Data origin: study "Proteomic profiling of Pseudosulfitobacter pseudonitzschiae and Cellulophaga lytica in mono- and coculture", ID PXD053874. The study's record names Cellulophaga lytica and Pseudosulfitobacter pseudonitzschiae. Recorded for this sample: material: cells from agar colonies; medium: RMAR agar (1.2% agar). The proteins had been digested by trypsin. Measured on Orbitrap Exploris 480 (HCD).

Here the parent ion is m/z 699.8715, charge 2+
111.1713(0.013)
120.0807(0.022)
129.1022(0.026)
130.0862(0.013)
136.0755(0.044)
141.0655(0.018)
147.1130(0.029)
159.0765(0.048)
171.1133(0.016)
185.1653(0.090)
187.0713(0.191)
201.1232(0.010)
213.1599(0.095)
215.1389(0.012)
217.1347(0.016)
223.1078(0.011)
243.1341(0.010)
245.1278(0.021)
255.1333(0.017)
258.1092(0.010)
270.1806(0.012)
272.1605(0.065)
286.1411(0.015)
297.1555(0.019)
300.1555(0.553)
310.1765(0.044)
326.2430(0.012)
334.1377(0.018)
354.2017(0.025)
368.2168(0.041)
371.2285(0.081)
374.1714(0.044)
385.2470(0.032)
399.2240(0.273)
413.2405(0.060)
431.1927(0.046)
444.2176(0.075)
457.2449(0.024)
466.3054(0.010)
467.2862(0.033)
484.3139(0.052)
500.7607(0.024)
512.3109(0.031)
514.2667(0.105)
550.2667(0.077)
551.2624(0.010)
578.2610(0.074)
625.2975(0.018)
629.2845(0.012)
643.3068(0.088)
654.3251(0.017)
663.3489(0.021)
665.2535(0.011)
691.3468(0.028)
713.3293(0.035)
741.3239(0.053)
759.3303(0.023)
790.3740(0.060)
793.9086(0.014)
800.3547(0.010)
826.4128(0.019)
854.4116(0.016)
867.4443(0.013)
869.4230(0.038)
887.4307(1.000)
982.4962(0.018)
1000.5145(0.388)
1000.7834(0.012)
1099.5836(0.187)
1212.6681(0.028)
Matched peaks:
  147.1130 y1+ +K
  310.1765 y2+ +Y
  457.2449 y3+ +F
  514.2667 y4+ +G
  643.3068 y5+ +E
  790.3740 y6+ +F
  887.4307 y7+ +P
  444.2176 y7++
  1000.5145 y8+ +L
  500.7607 y8++
  1099.5836 y9+ +V
  1212.6681 y10+ +I
  187.0713 b2+ +GE
  300.1555 b3+ +I
  399.2240 b4+ +V
  512.3109 b5+ +L
  129.1022 y1-H2O+
  130.0862 y1-NH3+
  625.2975 y5-H2O+
  869.4230 y7-H2O+
  982.4962 y8-H2O+
  159.0765 a2+
  272.1605 a3+
  371.2285 a4+
  484.3139 a5+
  185.1653 IV-CO internal
  213.1599 IV internal
  215.1389 EI-CO internal
  217.1347 PF-CO internal
  243.1341 EI internal
  245.1278 PF internal
  326.2430 IVL internal
  334.1377 FEG internal
  374.1714 PFE internal
  431.1927 PFEG internal
  578.2610 PFEGF internal
  741.3239 PFEGFY internal
  120.0807 imm F
  136.0755 imm Y
Candidates, best first:
* GEIVLPFEGFYK: firm
Molecular formula: C69H99N13O18
Theoretical neutral mass: 1397.7231 Da
Protein match: DNA ligase (ligA, F0RF96)
Position in protein: 169-180
Taxon: Cellulophaga lytica
Neutral mass: 1397.728 Da
Residues whose order the peaks leave open: G1-E2